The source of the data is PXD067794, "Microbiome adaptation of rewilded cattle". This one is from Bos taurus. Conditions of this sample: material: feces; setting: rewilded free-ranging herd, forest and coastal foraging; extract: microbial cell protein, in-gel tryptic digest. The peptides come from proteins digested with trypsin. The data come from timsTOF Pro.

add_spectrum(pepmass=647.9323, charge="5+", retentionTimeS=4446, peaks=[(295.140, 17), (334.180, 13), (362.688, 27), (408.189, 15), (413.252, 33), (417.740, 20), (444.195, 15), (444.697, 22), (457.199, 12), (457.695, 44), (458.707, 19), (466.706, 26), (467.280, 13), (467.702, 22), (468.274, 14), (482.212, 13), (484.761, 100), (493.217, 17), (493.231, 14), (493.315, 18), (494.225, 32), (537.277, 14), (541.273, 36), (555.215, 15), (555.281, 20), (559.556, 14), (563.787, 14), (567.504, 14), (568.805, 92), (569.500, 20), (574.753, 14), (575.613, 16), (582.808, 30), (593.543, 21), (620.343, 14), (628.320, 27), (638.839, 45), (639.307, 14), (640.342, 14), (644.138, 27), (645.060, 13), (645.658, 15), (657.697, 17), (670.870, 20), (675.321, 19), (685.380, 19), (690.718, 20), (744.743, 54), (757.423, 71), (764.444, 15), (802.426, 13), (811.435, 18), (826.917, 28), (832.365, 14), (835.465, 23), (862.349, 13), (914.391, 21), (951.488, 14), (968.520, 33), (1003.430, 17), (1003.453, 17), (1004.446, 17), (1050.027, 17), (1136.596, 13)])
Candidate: APSAEVEM(+15.99)TAYVILAHVTAQPAPNPEDLKR as its M+1 isotope, 40%; alternatively APSAEVEM(+15.99)TAYVILAHVTAQ(+0.98)PAPNPEDLKR, 15%; alternatively another sequence or form, 45%
Identified fragments under the best match: y8(2+) at 484.761, b6-18 at 537.277, b6 at 555.281, y10(2+) at 568.805, precursor-18(5+) at 644.138, y20(3+) at 744.743, y6 at 757.423, b9-18 at 914.391, y8-17 at 951.488, y8 at 968.520, b10 at 1003.430, b20(2+) at 1050.027, y10 at 1136.596